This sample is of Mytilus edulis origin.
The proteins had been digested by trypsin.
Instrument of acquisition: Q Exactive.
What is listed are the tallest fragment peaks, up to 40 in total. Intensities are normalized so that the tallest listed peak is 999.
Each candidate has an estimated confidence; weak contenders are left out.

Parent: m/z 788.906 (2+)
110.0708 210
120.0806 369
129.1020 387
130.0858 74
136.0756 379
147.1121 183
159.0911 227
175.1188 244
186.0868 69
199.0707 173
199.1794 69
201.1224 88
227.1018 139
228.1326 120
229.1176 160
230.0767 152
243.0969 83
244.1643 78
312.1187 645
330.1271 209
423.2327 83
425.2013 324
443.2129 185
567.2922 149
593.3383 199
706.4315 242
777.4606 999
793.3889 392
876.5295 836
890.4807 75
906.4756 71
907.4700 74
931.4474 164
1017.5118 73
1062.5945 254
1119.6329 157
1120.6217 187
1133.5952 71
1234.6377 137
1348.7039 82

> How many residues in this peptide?
Its length is 14 residues.

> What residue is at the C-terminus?
Residue: arginine (R).

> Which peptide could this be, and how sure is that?
* LDNDGWVALAVFTR | almost certain

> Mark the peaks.
175.1188: y1
423.2327: y3
593.3383: y5
706.4315: y6
777.4606: y7
876.5295: y8
1062.5945: y9
1119.6329: y10
1234.6377: y11
1348.7039: y12
229.1176: b2
201.1224: a2
230.0767: internal DN
120.0806: immonium F
159.0911: immonium W

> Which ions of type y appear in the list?
y1, y3, y5, y6, y7, y8, y9, y10, y11 and y12.

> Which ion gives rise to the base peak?
mz=777.4606; ion=y7; description=the last 7 residues (ALAVFTR), charge 1+